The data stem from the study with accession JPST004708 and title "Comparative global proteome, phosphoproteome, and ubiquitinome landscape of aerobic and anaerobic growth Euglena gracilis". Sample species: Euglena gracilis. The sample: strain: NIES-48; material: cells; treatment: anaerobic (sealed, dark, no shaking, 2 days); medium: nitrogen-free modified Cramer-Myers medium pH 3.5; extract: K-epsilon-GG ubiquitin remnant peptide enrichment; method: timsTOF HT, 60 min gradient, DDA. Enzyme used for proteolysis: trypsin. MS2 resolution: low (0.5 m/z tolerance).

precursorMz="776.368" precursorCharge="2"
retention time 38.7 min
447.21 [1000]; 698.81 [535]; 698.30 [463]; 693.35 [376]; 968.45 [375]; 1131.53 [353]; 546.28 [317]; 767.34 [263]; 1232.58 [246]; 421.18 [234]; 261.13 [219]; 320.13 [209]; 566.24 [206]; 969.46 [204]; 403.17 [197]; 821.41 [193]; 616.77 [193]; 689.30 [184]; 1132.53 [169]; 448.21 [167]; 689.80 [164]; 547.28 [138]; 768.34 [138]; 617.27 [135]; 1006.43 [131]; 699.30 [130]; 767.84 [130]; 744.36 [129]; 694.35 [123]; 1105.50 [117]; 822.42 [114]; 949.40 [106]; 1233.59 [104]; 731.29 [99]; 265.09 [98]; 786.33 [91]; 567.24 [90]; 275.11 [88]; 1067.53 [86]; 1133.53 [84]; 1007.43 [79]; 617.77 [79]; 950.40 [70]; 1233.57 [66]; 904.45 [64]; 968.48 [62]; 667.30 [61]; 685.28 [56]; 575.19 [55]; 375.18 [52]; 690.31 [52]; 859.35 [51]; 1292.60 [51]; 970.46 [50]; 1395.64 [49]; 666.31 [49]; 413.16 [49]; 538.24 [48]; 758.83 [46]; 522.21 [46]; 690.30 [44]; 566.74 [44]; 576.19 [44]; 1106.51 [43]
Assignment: GVYTYM[Oxidation]QFVWNK (very high)
Modified residues: oxidation on M6
Explained intensity: 67%
Bonds covered: 9 of 11
From protein: Ribosomal protein L15 (A0A7L5NT13)
Location: 2-13
Precursor neutral mass: 1550.721 Da
Order not shown by the fragments: G1-V2, N11-K12
Annotation: y3 = 447.21; y10²⁺ = 698.81; y5 = 693.35; y7 = 968.45; y8 = 1131.53; y4 = 546.28; prec-H2O²⁺ = 767.34; y9 = 1232.58; b4 = 421.18; y2 = 261.13; b3 = 320.13; b5-H2O = 566.24; b4-H2O = 403.17; y6 = 821.41; y9²⁺ = 616.77; y10-H2O²⁺ = 689.30; y8+i = 1132.53; y3+i = 448.21; y4+i = 547.28; b8 = 1006.43; y5+i = 694.35; b9 = 1105.50; y6+i = 822.42; b6 = 731.29; b8+i = 1007.43; y9+i = 1233.57; b7 = 859.35; y10 = 1395.64; y8²⁺ = 566.74; b9+i = 1106.51